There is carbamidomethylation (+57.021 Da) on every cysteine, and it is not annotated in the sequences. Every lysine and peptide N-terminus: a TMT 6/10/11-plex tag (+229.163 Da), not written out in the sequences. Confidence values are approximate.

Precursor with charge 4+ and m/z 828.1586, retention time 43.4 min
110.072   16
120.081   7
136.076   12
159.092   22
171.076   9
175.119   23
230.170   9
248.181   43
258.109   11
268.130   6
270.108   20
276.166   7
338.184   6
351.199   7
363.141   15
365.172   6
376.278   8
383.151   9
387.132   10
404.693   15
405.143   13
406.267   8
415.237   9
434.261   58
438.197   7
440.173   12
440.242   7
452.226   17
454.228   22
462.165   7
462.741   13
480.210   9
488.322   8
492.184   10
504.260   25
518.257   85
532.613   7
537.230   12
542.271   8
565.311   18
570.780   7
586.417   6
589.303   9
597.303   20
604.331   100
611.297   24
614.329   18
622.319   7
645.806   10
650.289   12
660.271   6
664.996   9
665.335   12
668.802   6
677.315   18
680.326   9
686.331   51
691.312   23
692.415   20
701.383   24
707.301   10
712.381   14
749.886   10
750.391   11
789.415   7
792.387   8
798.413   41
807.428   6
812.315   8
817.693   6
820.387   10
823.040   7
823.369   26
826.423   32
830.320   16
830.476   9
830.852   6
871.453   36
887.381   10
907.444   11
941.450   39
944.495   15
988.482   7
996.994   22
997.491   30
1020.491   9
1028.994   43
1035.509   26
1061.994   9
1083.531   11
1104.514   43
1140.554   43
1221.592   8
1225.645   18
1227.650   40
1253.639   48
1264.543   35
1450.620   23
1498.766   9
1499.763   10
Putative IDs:
1. GFP[Oxidation]GPP[Oxidation]GPDGLP[Oxidation]GSM[Oxidation]GPP[Oxidation]GTPSVDHGFLVTR: leaning, 70%
Annotation: y_1 at 175.119; y_2 at 276.166; y_4 at 488.322; y_6 at 692.415; y_7(2+) at 415.237; y_8 at 944.495; y_11 at 1227.650; y_11(2+) at 614.329; y_14 at 1498.766; y_14(2+) at 749.886; y_15(2+) at 798.413; y_15(3+) at 532.613; y_20(2+) at 1028.994; y_20(3+) at 686.331; b_2 at 434.261; b_4 at 604.331; b_5 at 701.383; b_7 at 871.453; b_9 at 1083.531; b_10 at 1140.554; b_11 at 1253.639; y_15-H2O(2+) at 789.415; y_20-CH4SO(2+) at 996.994; a_2 at 406.267; a_11 at 1225.645; P[Oxidation]GS internal at 258.109; P[Oxidation]GP internal at 268.130; GPD internal at 270.108; P[Oxidation]GSM[Oxidation] internal at 405.143; P[Oxidation]GPP[Oxidation]G internal at 438.197; P[Oxidation]GSM[Oxidation]G internal at 462.165; PP[Oxidation]GPD internal at 480.210; PP[Oxidation]GPDG internal at 537.230; imm(H) at 110.072; imm(F) at 120.081; whole tag at 230.170; y_14(2+) M+1 at 750.391; y_20-CH4SO(2+) M+1 at 997.491; y_14 M+1 at 1499.763

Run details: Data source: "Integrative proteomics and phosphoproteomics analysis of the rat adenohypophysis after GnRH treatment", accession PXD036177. Taxonomy: Rattus norvegicus. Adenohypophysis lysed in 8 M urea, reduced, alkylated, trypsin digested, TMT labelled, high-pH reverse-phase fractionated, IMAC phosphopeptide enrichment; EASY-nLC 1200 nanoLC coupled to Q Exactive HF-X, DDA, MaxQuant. Sample conditions: material: adenohypophysis; multiplexed conditions: negative control and GnRH (gonadorelin) treated. The proteins had been digested by trypsin. Fragmentation by HCD.